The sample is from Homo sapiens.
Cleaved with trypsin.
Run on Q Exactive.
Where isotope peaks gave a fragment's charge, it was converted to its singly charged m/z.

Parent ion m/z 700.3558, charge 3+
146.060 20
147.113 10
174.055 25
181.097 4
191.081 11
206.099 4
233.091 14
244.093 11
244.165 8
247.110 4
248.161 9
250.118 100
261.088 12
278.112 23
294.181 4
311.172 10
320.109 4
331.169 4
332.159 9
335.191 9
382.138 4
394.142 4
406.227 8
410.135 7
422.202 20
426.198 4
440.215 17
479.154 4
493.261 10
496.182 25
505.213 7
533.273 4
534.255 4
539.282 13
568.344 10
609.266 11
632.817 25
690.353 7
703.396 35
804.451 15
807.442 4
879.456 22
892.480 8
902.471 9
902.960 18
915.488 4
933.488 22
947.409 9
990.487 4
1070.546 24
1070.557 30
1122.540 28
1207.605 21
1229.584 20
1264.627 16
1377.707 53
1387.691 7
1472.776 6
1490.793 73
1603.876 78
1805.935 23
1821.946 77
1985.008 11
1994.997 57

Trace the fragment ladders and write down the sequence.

The neutral mass calculated from the precursor m/z 700.3558 and charge 3+ is 2098.046 Da.

y ions: C-terminus first, starting mass water plus a proton (19.018):
y1 147.113: +128.095 = K
y2 248.161: +101.048 = T
y3 335.191: +87.030 = S
y4 406.227: +71.036 = A
y5 493.261: +87.034 = S
y7 703.396: +210.135 = possibly L/I + P
y8 804.451: +101.055 = T
y9 933.488: +129.037 = E
y10 1070.546: +137.058 = H
y11 1207.605: +137.059 = H
y12 1264.627: +57.022 = G
y13 1377.707: +113.080 = L/I
y14 1490.793: +113.086 = L/I
y15 1603.876: +113.083 = L/I
y ion 1821.946: +218.070 = possibly A + M(+15.99), or M + S
y ion 1985.008: +163.062 = Y
Remaining mass between the last y ion and MH+: 114.04 = N

b series | from N-terminus | start H+ (1.007):
b2 278.112: +277.105 = possibly N + Y
b ion 496.182: +218.070 = possibly A + M(+15.99), or M + S
b ion 609.266: +113.084 = L/I

Result: NY[gap 218.070]LLLGHHET[gap 210.135]SASTK, incomplete where a mass is shown. Any L could be I.

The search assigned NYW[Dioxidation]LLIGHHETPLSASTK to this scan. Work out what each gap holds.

W[Dioxidation] accounts for the 218.070 gap (calc. 218.069).
PL accounts for the 210.135 gap (calc. 210.137).
Whole peptide: calculated 2098.048 Da, measured 2098.046.

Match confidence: good, 90%
Ion assignments: 147.11 [y1], 248.16 [y2], 335.19 [y3], 406.23 [y4], 493.26 [y5], 703.40 [y7], 804.45 [y8], 933.49 [y9], 1070.55 [y10], 1207.61 [y11], 1264.63 [y12], 632.82 [y12^2], 1377.71 [y13], 1490.79 [y14], 1603.88 [y15], 1821.95 [y16], 1985.01 [y17], 278.11 [b2], 496.18 [b3], 609.27 [b4], 1472.78 [y14-H2O], 902.47 [y16-H2O^2], 902.96 [y16-NH3^2], 261.09 [b2-NH3], 479.15 [b3-NH3], 250.12 [a2], 332.16 [internal W[Dioxidation]L], 382.14 [internal YW[Dioxidation]], 505.21 [internal HHET]